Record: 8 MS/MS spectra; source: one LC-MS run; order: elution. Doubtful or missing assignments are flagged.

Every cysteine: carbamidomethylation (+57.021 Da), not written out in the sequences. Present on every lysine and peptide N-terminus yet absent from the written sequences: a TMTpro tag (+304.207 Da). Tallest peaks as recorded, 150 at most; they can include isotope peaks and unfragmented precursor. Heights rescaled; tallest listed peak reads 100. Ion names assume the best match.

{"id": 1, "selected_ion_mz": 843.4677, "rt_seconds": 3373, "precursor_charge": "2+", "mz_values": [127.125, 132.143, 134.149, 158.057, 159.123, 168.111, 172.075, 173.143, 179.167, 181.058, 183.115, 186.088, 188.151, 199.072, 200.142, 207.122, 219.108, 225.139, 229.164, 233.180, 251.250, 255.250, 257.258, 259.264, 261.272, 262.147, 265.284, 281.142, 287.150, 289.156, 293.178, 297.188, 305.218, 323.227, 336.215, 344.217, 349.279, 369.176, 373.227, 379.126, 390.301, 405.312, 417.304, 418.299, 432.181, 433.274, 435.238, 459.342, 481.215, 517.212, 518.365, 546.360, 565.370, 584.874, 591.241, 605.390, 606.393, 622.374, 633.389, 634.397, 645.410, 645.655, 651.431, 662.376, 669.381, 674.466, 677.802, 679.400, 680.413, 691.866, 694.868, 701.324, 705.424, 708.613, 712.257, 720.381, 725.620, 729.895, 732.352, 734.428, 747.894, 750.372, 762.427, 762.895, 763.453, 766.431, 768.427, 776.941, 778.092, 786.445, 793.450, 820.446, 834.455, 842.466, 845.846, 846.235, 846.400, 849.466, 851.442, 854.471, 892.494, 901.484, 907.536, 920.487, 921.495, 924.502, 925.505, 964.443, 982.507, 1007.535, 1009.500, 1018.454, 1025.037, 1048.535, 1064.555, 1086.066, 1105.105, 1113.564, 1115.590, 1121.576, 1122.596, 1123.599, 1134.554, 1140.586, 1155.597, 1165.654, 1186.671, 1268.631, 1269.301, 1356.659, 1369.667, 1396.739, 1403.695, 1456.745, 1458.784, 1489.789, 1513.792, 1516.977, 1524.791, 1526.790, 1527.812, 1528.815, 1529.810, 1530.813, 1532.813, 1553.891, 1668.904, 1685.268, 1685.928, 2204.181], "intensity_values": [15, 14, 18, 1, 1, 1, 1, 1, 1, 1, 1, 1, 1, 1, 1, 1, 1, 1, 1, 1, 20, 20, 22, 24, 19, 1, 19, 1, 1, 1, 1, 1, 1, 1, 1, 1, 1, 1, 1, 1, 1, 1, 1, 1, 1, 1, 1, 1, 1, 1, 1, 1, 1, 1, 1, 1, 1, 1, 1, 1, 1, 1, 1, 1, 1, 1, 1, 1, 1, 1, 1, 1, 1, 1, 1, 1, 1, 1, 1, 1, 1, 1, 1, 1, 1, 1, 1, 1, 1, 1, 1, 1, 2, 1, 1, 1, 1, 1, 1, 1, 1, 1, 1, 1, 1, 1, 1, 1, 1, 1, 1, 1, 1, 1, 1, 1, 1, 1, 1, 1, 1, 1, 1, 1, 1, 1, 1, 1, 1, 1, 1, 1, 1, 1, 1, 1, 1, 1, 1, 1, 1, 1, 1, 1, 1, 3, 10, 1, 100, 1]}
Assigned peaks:
565.370 y2
622.374 y3
679.400 y4
766.431 y5
924.502 y7
1140.586 y9
1268.631 y10
418.299 b1
546.360 b2
633.389 b3
762.427 b4
849.466 b5
920.487 b6
1007.535 b7
1064.555 b8
1121.576 b9
1553.891 b10
662.376 y4-NH3
820.446 y6-NH3
768.427 b10-H2O++
390.301 a1
518.365 a2
605.390 a3
834.455 prec-H2O++
1685.928 prec
127.125 reporter
132.143 reporter
134.149 reporter
634.397 b3 13C
925.505 y7 13C
Proposed peptide: LQSESASGGKN, probability 0.90
Theoretical neutral mass: 1684.9241 Da | Share of listed intensity explained: 51%

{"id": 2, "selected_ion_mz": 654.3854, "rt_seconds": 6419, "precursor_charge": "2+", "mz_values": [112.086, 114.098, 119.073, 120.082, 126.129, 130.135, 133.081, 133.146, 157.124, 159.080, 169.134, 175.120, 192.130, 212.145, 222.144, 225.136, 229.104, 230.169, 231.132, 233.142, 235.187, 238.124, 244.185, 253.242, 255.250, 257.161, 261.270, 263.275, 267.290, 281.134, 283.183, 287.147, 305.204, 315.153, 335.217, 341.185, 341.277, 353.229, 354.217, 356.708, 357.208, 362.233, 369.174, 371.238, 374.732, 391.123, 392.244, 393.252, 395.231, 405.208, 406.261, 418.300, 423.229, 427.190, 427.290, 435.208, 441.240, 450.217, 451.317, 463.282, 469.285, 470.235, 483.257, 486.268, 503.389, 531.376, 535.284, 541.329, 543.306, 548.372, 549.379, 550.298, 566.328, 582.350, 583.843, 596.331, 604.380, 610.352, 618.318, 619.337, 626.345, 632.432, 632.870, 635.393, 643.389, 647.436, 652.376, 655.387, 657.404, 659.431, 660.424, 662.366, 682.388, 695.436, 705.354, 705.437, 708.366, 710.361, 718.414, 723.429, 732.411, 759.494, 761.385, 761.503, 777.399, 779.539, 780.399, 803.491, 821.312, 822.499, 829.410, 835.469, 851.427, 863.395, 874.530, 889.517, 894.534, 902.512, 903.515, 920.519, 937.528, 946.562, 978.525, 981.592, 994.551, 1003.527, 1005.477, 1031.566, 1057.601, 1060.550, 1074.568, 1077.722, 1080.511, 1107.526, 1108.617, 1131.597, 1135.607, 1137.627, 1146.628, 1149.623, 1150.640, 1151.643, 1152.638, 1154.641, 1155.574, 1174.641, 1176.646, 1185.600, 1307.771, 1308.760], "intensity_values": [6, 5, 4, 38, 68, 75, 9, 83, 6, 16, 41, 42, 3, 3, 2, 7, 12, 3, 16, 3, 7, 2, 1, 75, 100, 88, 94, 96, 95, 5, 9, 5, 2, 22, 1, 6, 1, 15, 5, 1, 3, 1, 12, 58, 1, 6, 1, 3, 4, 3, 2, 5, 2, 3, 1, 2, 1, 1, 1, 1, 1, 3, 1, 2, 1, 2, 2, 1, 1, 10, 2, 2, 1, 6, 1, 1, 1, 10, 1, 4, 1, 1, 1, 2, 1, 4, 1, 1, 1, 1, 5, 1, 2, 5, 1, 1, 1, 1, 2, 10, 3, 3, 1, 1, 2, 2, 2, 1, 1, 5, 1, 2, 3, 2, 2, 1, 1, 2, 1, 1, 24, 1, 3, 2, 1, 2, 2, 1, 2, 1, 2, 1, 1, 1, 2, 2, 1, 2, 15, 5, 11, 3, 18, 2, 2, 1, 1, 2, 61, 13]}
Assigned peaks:
175.120 y1
371.238 y3
486.268 y4
902.512 y8
406.261 b1
463.282 b2
610.352 b3
723.429 b4
822.499 b5
937.528 b6
257.161 y2-NH3
353.229 y3-H2O
354.217 y3-NH3
705.437 b4-H2O
582.350 a3
695.436 a4
112.086 immonium R-NH3
120.082 immonium F
126.129 reporter
130.135 reporter
133.146 reporter
903.515 y8 13C
Proposed peptide: TGFLVDPVR, probability 0.98
Theoretical neutral mass: 1306.7570 Da | Share of listed intensity explained: 36%

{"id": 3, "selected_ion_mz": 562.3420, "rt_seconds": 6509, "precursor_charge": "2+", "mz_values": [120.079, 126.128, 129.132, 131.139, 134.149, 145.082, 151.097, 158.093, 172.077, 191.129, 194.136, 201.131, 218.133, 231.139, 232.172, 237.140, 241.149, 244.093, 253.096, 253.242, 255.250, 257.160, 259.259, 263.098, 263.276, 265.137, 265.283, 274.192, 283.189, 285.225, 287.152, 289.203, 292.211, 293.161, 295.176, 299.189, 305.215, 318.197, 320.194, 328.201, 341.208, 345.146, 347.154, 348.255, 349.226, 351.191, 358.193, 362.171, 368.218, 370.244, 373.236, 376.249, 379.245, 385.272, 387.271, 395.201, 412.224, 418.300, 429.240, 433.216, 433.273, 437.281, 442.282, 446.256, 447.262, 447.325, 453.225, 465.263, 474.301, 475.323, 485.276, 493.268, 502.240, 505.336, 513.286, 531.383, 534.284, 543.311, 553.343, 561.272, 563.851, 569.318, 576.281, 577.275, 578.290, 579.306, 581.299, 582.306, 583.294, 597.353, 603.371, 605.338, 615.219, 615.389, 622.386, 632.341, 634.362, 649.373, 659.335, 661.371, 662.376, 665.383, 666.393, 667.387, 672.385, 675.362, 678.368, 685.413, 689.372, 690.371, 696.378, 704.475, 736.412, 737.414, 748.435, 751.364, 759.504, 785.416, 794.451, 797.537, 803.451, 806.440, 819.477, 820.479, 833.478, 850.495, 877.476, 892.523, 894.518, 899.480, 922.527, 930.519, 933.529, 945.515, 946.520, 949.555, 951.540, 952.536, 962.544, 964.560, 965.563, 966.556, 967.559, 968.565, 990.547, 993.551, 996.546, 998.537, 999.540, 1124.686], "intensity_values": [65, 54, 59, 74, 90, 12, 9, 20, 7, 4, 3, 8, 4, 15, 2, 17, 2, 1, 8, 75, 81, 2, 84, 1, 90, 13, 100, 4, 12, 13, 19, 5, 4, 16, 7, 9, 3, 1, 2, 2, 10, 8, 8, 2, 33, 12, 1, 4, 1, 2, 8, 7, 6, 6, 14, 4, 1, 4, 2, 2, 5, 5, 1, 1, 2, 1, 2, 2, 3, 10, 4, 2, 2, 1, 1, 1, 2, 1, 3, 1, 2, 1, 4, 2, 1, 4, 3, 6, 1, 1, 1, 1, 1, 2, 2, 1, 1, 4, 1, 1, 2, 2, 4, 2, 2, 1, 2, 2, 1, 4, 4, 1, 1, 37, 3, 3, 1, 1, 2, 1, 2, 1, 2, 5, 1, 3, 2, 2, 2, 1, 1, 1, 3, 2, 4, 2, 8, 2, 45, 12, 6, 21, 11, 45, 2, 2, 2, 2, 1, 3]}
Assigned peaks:
274.192 y2
387.271 y3
649.373 y5
748.435 y6
376.249 b1
475.323 b2
622.386 b3
737.414 b4
850.495 b5
949.555 b6
158.093 y1-NH3
257.160 y2-NH3
370.244 y3-NH3
485.276 y4-NH3
632.341 y5-NH3
348.255 a1
447.325 a2
553.343 prec-H2O++
120.079 immonium F
305.215 cleaved tag
126.128 reporter
129.132 reporter
131.139 reporter
134.149 reporter
Proposed peptide: AVFDIVR, probability 0.55

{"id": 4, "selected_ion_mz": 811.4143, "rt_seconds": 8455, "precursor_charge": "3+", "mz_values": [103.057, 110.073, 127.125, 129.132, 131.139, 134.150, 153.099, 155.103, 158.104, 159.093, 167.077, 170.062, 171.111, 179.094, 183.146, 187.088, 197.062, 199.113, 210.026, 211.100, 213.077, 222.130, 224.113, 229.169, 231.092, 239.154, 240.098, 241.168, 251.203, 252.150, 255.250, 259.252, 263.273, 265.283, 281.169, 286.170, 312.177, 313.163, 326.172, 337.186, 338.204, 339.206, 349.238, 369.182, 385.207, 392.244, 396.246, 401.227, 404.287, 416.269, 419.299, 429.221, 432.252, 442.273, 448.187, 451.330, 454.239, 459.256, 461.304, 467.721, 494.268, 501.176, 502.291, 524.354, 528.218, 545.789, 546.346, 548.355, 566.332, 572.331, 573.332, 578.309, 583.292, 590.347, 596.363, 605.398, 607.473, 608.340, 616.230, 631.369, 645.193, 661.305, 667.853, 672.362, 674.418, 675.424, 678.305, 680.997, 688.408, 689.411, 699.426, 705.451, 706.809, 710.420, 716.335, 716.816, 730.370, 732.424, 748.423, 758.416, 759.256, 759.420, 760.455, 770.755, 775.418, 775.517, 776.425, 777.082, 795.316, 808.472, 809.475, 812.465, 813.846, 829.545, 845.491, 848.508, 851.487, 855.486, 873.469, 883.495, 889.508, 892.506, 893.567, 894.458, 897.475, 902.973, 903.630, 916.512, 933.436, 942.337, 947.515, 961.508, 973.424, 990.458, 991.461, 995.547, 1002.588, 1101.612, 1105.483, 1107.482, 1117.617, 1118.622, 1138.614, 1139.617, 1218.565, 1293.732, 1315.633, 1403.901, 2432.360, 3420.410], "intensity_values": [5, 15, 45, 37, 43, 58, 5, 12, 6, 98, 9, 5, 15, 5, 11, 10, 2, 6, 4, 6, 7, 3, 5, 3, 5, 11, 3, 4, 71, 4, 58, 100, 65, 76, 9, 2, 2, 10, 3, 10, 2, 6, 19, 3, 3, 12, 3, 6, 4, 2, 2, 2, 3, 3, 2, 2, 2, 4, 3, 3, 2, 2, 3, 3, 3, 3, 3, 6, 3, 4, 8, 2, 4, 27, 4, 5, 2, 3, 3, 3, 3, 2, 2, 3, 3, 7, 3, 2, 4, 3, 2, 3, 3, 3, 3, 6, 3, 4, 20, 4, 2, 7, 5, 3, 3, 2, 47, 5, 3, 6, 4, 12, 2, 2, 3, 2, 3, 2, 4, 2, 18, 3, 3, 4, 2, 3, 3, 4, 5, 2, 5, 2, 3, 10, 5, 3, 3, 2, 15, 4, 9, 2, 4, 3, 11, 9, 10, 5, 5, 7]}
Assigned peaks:
312.177 y2
672.362 y5
933.436 y7
990.458 y8
1105.483 y9
1218.565 y10
1315.633 y11
392.244 b1
590.347 b3
776.425 b4
889.508 b5
1002.588 b6
1117.617 b7
973.424 y8-NH3
572.331 b3-H2O
758.416 b4-H2O
461.304 a2
326.172 int. IDP
110.073 immonium H
159.093 immonium W
127.125 reporter
129.132 reporter
131.139 reporter
134.150 reporter
991.461 y8 13C
1118.622 b7 13C
Proposed peptide: SPTWIIDPIDGTCNFVHR, probability 0.99
Theoretical neutral mass: 2431.2279 Da | Share of listed intensity explained: 35% | Protein's organism: Cricetulus griseus

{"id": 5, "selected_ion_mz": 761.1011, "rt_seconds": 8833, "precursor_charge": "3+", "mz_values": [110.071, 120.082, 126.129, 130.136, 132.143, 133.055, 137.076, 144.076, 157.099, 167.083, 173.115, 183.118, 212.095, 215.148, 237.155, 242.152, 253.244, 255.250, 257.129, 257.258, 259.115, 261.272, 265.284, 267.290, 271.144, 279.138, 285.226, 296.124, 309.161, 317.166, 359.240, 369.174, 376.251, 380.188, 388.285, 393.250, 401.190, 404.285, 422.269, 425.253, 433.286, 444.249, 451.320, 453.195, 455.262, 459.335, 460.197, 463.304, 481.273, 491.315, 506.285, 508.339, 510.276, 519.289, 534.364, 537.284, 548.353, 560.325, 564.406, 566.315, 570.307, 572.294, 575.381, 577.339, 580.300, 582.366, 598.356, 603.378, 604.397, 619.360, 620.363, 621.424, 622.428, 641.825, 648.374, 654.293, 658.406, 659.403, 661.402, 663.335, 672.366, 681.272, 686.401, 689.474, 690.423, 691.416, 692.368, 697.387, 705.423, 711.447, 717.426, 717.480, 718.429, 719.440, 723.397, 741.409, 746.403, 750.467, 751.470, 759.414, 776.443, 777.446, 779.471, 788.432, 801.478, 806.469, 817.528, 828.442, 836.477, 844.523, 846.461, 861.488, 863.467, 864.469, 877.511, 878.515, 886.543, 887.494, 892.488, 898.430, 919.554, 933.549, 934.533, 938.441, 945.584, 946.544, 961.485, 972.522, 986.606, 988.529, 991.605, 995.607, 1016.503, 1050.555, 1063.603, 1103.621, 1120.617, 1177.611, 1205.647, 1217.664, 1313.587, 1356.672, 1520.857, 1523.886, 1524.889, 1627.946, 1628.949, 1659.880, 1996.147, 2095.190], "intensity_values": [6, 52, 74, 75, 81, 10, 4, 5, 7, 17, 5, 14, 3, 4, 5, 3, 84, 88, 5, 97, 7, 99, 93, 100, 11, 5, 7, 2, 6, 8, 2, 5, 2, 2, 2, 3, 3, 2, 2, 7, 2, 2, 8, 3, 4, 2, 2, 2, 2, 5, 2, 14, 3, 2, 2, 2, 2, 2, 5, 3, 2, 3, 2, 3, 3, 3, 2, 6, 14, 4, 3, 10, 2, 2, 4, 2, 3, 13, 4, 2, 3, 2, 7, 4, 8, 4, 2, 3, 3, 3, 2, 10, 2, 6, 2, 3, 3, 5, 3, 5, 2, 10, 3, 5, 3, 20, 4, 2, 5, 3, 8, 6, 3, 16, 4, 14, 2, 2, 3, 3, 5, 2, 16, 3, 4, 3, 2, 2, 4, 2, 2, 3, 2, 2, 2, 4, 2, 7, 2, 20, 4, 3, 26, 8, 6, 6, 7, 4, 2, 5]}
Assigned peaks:
451.320 y1
508.339 y2
621.424 y3
750.467 y4
878.515 y5
991.605 y6
376.251 b1
603.378 b4
690.423 b5
777.446 b6
864.469 b7
1177.611 b10
491.315 y2-NH3
604.397 y3-NH3
861.488 y5-NH3
887.494 y14-H2O++
846.461 b7-H2O
575.381 a4
836.477 a7
126.129 reporter
130.136 reporter
132.143 reporter
622.428 y3 13C
751.470 y4 13C
Proposed peptide: AGGLSSSPSEILQELGK, probability 0.90
Theoretical neutral mass: 2280.2822 Da | Share of listed intensity explained: 25%

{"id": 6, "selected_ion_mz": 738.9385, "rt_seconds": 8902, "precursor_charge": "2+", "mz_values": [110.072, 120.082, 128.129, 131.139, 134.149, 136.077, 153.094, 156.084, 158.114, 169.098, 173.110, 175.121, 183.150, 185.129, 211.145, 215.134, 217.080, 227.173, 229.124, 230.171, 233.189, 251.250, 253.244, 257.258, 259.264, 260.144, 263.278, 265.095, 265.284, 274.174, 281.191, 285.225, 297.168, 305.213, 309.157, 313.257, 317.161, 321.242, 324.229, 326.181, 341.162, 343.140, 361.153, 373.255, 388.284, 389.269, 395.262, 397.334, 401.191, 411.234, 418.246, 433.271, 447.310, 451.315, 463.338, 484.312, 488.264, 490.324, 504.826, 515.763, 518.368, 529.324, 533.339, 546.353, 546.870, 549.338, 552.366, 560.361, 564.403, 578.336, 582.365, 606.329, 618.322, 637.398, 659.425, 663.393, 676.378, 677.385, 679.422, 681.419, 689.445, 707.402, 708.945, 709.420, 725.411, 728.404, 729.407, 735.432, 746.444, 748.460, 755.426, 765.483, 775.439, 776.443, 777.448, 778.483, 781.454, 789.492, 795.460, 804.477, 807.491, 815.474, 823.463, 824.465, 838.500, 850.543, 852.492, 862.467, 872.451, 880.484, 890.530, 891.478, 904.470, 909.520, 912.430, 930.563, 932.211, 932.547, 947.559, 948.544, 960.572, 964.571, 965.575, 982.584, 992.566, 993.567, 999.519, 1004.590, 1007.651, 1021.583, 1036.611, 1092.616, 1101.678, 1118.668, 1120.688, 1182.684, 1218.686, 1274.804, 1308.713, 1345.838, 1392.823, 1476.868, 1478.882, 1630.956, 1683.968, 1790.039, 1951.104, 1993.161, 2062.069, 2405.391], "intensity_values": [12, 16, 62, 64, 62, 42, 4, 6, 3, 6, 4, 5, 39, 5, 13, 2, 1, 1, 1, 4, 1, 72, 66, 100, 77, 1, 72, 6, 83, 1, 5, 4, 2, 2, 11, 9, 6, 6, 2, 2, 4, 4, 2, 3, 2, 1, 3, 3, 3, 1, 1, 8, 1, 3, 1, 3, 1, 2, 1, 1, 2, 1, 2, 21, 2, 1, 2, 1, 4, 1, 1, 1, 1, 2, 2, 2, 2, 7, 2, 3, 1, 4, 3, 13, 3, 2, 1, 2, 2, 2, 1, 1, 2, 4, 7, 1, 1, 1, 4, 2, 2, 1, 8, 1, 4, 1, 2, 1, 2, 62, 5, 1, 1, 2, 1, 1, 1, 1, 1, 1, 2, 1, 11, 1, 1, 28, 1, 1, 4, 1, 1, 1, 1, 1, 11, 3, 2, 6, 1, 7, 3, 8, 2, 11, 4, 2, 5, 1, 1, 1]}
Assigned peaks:
274.174 y3
484.312 y5
433.271 b1
546.353 b2
709.420 b3
823.463 b4
880.484 b5
993.567 b6
529.324 b2-NH3
862.467 b5-H2O
681.419 a3
852.492 a5
965.575 a6
1476.868 prec
136.077 immonium Y
305.213 cleaved tag
128.129 reporter
131.139 reporter
134.149 reporter
824.465 b4 13C
Proposed peptide: QIYNGIPIIAA, probability 0.98
Theoretical neutral mass: 1475.8673 Da | Share of listed intensity explained: 32% | Protein's organism: Cricetulus griseus

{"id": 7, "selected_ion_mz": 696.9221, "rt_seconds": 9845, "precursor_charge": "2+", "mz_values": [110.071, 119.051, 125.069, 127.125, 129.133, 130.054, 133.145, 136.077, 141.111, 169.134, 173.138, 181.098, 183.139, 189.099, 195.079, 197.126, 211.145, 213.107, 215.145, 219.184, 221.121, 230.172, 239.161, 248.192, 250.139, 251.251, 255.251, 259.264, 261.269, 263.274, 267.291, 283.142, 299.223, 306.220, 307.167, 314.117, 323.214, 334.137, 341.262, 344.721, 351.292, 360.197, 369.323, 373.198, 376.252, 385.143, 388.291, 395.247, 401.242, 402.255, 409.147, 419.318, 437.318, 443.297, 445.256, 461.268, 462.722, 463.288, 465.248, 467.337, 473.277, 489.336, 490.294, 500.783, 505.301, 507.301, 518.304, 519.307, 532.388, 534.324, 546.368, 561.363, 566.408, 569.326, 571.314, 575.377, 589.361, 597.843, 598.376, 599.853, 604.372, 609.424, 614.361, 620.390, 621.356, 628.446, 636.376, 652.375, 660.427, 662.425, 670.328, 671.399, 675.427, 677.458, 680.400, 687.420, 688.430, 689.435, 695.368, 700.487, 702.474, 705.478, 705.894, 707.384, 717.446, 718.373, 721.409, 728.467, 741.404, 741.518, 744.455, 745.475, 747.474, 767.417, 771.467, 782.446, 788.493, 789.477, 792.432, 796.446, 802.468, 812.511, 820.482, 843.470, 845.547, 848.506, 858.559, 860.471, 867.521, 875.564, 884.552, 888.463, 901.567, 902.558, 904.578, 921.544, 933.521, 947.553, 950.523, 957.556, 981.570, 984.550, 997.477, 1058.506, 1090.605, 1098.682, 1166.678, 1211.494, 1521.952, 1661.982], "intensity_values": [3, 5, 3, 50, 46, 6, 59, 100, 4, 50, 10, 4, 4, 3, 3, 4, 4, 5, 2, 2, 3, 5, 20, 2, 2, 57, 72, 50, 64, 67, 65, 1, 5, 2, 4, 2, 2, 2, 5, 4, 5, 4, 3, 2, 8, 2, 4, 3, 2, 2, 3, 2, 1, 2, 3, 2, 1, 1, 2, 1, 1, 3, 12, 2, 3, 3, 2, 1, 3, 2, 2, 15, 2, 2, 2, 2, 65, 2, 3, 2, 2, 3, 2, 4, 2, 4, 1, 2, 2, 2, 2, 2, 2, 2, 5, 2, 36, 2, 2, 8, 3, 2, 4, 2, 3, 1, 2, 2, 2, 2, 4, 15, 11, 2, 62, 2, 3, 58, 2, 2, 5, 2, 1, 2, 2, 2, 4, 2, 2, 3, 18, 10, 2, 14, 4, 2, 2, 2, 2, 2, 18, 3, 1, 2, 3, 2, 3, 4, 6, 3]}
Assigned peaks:
604.372 y5
376.252 b1
490.294 b2
589.361 b3
688.430 b4
789.477 b5
902.558 b6
1098.682 b8
473.277 y4-H2O
671.399 b4-NH3
771.467 b5-H2O
884.552 b6-H2O
561.363 a3
136.077 immonium Y
127.125 reporter
129.133 reporter
133.145 reporter
689.435 b4 13C
Proposed peptide: ANVVTLPVYL, probability 0.95
Theoretical neutral mass: 1391.8349 Da | Share of listed intensity explained: 40%

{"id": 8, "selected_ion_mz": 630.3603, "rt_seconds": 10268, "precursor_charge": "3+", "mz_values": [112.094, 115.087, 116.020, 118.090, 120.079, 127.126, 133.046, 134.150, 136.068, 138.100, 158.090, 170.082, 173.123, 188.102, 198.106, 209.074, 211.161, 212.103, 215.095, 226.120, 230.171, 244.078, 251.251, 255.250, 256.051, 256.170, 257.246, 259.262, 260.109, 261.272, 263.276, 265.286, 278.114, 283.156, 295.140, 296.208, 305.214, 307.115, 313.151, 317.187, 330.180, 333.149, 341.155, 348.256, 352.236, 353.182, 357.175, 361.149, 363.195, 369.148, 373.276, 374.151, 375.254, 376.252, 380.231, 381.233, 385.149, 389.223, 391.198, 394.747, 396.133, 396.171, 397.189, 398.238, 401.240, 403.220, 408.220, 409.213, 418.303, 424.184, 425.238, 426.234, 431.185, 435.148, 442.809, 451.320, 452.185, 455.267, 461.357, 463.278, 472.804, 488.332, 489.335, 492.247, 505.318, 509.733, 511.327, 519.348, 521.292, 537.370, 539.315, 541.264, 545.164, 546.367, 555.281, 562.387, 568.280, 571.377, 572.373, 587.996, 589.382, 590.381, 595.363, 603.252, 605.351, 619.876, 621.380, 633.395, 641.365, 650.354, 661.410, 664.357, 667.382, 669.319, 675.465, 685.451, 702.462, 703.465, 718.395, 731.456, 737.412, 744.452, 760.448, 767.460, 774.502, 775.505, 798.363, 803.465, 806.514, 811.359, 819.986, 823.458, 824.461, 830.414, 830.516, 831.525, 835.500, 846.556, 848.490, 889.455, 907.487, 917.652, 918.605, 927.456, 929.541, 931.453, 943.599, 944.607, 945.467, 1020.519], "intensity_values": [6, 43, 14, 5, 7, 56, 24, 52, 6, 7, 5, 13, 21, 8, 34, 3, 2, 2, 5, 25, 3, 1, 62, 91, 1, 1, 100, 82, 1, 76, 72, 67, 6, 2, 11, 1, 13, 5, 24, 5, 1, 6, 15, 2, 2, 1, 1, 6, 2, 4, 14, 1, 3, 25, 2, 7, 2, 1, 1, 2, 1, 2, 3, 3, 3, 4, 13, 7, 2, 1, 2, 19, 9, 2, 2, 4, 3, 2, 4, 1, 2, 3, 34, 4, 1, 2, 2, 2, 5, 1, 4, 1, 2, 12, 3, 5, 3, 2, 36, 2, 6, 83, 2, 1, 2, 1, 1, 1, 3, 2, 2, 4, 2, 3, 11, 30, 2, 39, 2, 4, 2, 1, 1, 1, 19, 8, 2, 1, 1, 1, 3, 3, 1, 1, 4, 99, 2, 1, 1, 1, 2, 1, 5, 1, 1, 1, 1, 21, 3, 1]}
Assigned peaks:
278.114 y2
945.467 y8
376.252 b1
489.335 b2
590.381 b3
703.465 b4
774.502 b5
831.525 b6
944.607 b7
927.456 y8-H2O
572.373 b3-H2O
685.451 b4-H2O
348.256 a1
562.387 a3
295.140 int. PQS-H2O
313.151 int. PQS
426.234 int. IPQS
539.315 int. PQSII
305.214 cleaved tag
127.126 reporter
134.150 reporter
775.505 b5 13C
Proposed peptide: AITIAGIPQSIIECV, probability 0.98
Theoretical neutral mass: 1888.0664 Da | Share of listed intensity explained: 35%

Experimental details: Species: Cricetulus griseus. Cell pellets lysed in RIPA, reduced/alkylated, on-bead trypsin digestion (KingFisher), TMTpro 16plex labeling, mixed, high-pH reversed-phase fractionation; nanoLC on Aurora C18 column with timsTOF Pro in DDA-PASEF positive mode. Sample details: run type: fraction series; strain: CHO-K1 GS; material: cells; extract: tryptic peptides, high pH reversed-phase fraction; fraction: fraction 3. The digesting enzyme was trypsin. Spectra were acquired on timsTOF Pro.